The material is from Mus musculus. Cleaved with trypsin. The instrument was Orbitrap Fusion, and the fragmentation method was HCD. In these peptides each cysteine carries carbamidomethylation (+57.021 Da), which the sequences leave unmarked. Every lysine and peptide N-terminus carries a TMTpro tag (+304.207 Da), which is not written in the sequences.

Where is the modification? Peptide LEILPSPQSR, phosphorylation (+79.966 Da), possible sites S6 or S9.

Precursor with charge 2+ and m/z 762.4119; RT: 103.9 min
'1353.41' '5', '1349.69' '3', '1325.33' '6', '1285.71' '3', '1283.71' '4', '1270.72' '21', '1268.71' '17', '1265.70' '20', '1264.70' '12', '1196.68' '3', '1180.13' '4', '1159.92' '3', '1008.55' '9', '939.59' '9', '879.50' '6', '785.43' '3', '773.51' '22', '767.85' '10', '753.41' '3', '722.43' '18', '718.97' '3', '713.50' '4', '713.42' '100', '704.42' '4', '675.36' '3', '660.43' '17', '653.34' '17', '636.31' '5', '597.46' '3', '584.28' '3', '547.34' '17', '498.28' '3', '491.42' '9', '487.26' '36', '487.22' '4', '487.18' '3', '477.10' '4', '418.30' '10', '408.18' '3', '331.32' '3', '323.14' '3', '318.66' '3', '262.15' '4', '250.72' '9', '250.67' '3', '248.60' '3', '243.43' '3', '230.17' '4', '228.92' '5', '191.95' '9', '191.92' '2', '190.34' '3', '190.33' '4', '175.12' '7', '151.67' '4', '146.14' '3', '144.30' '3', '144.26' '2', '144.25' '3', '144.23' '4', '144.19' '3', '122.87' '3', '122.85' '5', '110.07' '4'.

Putting the modification on S6 matches y2 at 262.15 and y4 at 487.26; putting it on S9 does not. The modified site is S6, giving LEILPS(+79.97)PQSR.

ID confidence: 99%
Interpreted peaks: {"y1": 175.12, "y2": 262.15, "y4": 487.26, "b1": 418.30, "b2": 547.34, "b3": 660.43, "b4": 773.51, "b9": 1349.69, "y6-H3PO4": 653.34, "y8-H3PO4": 879.50, "y9-H3PO4": 1008.55, "b6-H3PO4": 939.59, "precursor-H3PO4^2+": 713.42, "precursor-H2O^2+": 753.41}